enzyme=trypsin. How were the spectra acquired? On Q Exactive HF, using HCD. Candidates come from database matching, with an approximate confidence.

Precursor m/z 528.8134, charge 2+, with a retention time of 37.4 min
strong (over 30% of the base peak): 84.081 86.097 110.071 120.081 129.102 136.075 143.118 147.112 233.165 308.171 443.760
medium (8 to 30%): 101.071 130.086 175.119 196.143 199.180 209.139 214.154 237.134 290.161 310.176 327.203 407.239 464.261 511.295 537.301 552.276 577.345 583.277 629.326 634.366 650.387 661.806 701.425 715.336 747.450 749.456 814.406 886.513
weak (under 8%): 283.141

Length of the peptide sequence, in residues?
9 amino acid residues.

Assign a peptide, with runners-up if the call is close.
GIHVINLYK
Confidence: 99%

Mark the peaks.
86.097 = imm L/I, 443.760 = y7++, 136.075 = imm Y, 129.102 = y1-H2O, 110.071 = imm H, 147.112 = y1, 308.171 = b3, 84.081 = imm K-NH3, 143.118 = a2, 130.086 = y1-NH3, 749.456 = y6, 650.387 = y5, 310.176 = y2, 290.161 = b3-H2O, 747.450 = b7, 237.134 = int. HV, 634.366 = b6, 407.239 = b4, 327.203 = int. VIN, 209.139 = int. HV-CO, 537.301 = y4, 886.513 = y7, 464.261 = int. HVIN

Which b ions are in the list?
b3, b4, b6 and b7.